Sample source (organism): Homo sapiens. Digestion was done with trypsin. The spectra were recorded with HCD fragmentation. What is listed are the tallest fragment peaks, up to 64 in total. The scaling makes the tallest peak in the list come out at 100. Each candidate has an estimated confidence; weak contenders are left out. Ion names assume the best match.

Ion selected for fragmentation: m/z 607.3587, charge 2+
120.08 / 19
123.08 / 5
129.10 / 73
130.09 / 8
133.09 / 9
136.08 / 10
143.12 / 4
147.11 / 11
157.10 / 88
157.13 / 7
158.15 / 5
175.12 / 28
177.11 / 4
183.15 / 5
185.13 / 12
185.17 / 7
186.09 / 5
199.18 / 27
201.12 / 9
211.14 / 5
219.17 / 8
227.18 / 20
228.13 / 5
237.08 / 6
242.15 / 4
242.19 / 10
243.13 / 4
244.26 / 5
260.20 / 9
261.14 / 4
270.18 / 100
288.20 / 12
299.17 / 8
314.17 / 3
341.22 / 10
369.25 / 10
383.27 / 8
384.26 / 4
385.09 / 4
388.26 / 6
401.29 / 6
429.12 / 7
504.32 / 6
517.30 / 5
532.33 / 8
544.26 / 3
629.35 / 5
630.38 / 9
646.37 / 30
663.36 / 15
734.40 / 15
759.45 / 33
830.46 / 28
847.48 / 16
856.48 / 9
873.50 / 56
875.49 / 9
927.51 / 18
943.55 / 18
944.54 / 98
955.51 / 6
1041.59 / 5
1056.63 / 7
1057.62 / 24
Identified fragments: y1 +R (175.12), y2 +L (288.20), y3 +L (401.29), y4 +M (532.33), y5 +N (646.37), y7 +NL (873.50), y8 +A (944.54), y9 +I (1057.62), b1 +[+43.0058]-L (157.10), b2 +I (270.18), b3 +A (341.22), y3-NH3 (384.26), y5-NH3 (629.35), y7-NH3 (856.48), y8-NH3 (927.51), a1 (129.10), a2 (242.19), IA-CO internal (157.13), IA internal (185.13), AN internal (186.09), LL-CO internal (199.18), LL internal (227.18), NL internal (228.13), IAN internal (299.17)
Top candidate: [+43.0058]-LIANLNMLLR
Est. probability: 99%
Other contenders: none found
PTMs: carbamylation on the N-terminus
Monoisotopic mass: 1212.7013 Da
Bond coverage: 8 of 9
From protein: Symplekin (SYMPK, Q92797)
Measured neutral mass: 1212.703 Da